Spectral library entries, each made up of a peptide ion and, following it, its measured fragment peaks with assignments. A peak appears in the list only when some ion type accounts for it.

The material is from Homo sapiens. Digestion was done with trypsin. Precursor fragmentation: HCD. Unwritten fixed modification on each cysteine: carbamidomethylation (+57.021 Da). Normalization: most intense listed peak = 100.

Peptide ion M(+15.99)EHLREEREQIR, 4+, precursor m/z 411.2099
110.072 [78] (H immonium) / 112.088 [19] (R-NH3 immonium) / 158.093 [18] (y1-NH3) / 175.119 [100] (y1) / 213.087 [14] (b2-CH4SO) / 259.079 [7] (b2-H2O) / 271.177 [6] (y2-NH3) / 288.204 [24] (y2)
350.145 [7] (b3-CH4SO) / 351.207 [9] (y5++) / 399.236 [22] (y3-NH3) / 415.729 [35] (y6++) / 455.919 [7] (y10+++) / 480.248 [10] (y7++) / 527.295 [10] (y4-H2O) / 528.282 [8] (y4-NH3)
536.296 [14] (int EHLR) / 545.306 [30] (y4) / 549.788 [5] (y8-NH3++) / 606.331 [9] (y9-NH3++) / 684.383 [3] (y5-NH3)
ID confidence: almost certain, 99%

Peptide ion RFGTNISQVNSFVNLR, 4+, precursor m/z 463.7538
101.072 [3] (Q immonium) / 120.081 [68] (F immonium) / 175.119 [13] (y1) / 200.140 [5] (int NI-CO) / 214.119 [3] (int VN) / 216.099 [27] (int TN) / 228.135 [3] (int NI) / 288.203 [3] (y2)
361.199 [4] (b3) / 385.220 [5] (y3-NH3) / 402.247 [56] (y3) / 444.237 [4] (b4-H2O) / 501.316 [75] (y4) / 548.296 [15] (a5) / 559.264 [5] (b5-NH3) / 576.291 [100] (b5)
648.385 [17] (y5) / 661.380 [5] (a6) / 689.375 [13] (b6) / 735.417 [18] (y6) / 776.408 [3] (b7) / 831.450 [3] (y7-H2O) / 832.433 [3] (y7-NH3) / 849.461 [33] (y7)
904.466 [17] (b8) / 931.501 [3] (y8-NH3) / 948.529 [22] (y8) / 1003.535 [4] (b9)
ID confidence: almost certain, 99%